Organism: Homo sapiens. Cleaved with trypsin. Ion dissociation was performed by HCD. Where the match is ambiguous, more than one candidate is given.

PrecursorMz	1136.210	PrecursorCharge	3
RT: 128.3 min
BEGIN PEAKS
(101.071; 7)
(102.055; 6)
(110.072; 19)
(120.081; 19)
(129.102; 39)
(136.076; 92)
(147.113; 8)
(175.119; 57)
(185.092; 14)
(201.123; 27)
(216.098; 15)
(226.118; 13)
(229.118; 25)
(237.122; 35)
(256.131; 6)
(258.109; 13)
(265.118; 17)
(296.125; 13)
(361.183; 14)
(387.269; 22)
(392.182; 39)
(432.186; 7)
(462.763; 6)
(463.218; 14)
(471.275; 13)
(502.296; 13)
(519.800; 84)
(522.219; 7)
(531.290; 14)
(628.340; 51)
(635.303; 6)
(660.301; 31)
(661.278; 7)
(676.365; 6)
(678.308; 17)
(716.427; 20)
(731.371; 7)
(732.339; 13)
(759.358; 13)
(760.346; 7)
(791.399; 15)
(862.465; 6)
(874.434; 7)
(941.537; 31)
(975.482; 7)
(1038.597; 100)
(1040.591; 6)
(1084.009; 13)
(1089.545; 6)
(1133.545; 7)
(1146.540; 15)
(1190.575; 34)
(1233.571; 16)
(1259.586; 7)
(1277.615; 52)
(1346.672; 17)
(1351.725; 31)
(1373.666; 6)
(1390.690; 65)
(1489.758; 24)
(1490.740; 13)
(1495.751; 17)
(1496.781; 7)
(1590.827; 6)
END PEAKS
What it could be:
#1 TYEQIKVDENENC[+57.0215]SSLGSPSEPPQTLDLVR as its M+1 isotope [0.90]
PTMs: carbamidomethylation on C13 | Chemical formula: C143H229N39O55S | Calculated mass: 3404.6042 Da | Intensity explained: 51% | Source protein: Regulation of nuclear pre-mRNA domain-containing protein 1A (RPRD1A, Q96P16) | Location: 139-168 | Taxon: Homo sapiens | Neutral mass: 3405.608 Da (M+1 peak) | Stretches of unproven order: T1-Y2, E3-Q4, K6-V7, D8-N12, C13-L16, G17-S18, P19-E21, P23-Q24, T25-L26, L28-V29
Assigned peaks: y9 = 1038.60 | imm Y = 136.08 | y9(2+) = 519.80 | y1 = 175.12 | a2 = 237.12 | y12 = 1351.73 | y8 = 941.54 | int. SL = 201.12 | int. LD = 229.12 | y3 = 387.27 | y6 = 716.43 | b2 = 265.12 | y14 = 1495.75 | int. SP = 185.09 | y8(2+) = 471.28 | y4 = 502.30 | int. EQ = 258.11 | int. PQ = 226.12 | b12(2+) = 732.34 | b4 = 522.22 | imm Q = 101.07 | b7 = 862.47 | y15-H2O = 1590.83 | b5 = 635.30 | imm E = 102.06 | y8-NH3(2+) = 462.76 | y12(2+) = 676.37